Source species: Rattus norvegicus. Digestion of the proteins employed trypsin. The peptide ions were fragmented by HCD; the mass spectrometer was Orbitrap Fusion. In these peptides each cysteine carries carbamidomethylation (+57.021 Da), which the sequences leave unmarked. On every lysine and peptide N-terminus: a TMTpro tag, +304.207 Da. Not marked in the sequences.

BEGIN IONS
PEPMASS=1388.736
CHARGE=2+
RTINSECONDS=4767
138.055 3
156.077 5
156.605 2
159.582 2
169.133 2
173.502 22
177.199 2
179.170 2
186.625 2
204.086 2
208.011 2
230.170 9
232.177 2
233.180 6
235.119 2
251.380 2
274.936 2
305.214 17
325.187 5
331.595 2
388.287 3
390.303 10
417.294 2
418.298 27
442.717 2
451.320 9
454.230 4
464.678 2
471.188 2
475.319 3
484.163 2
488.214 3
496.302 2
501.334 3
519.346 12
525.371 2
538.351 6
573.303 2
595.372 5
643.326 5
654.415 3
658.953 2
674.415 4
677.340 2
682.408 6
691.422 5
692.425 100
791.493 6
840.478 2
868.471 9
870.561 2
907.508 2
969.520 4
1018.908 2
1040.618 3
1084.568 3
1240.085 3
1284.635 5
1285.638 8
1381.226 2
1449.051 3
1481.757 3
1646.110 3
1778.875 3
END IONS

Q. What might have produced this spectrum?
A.
* ITYGETGGNSPVQEFTVPGSK, very high

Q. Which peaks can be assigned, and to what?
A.
| m/z | ion |
|---|---|
| 305.214 | whole tag |
| 325.187 | internal PVQ |
| 390.303 | a1 |
| 418.298 | b1 |
| 451.320 | y1 |
| 454.230 | internal PVQE |
| 501.334 | b2-H2O |
| 519.346 | b2 |
| 538.351 | y2 |
| 595.372 | y3 |
| 654.415 | a3 |
| 674.415 | y4-H2O |
| 682.408 | b3 |
| 692.425 | y4 |
| 791.493 | y5 |
| 840.478 | a5 |
| 868.471 | b5 |
| 969.520 | b6 |
| 1284.635 | b10 |
| 1285.638 | b10 isotope |

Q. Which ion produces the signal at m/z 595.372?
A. m/z 595.372 is labelled y3, which refers to the last 3 residues (GSK), charge 1+.

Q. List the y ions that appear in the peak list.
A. y1, y2, y3, y4 and y5.

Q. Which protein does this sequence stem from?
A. Fibronectin (Fn1, P04937), residues 1570 to 1590.